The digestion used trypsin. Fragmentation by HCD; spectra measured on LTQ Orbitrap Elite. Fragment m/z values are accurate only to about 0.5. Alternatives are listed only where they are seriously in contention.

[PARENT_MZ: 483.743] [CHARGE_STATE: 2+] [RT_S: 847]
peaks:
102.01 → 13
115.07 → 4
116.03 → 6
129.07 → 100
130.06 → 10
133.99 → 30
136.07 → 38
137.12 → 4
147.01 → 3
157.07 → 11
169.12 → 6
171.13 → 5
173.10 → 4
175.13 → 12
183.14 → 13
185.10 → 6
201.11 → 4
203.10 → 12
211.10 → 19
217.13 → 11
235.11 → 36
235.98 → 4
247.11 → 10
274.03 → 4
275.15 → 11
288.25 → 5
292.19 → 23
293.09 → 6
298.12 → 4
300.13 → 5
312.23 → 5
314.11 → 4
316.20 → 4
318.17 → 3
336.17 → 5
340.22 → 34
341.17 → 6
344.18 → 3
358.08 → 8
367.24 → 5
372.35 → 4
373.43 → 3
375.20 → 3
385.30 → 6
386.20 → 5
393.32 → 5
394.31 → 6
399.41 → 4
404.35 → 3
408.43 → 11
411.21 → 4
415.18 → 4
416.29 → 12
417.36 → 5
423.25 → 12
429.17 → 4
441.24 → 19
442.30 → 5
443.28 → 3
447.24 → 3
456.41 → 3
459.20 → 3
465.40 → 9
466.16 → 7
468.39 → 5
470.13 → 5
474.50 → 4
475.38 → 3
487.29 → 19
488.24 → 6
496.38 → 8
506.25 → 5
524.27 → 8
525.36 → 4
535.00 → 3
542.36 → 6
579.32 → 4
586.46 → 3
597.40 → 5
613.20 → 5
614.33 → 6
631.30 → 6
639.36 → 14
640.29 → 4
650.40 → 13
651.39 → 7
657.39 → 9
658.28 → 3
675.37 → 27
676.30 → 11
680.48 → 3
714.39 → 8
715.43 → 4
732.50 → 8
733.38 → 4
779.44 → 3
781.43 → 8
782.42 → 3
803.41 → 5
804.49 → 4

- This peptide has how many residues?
  Peptide length = 8 residues.

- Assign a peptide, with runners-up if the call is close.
  YKPLETTD (confident)

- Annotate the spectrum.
  133.99	y1
217.13	y2-H2O
235.11	y2
275.15	b2-NH3
292.19	b2
336.17	y3
465.40	y4
614.33	b5-NH3
631.30	b5
657.39	y6-H2O
658.28	y6-H2O M+1
675.37	y6
676.30	y6 M+1
714.39	b6-H2O
732.50	b6
733.38	b6 M+1
803.41	y7
804.49	y7 M+1

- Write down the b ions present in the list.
  b2, b5 and b6.

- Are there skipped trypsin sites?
  Zero.

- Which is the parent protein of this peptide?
  Uncharacterized protein (Ccel_3392, B8I1P5, Ruminiclostridium cellulolyticum), residues 70 to 77.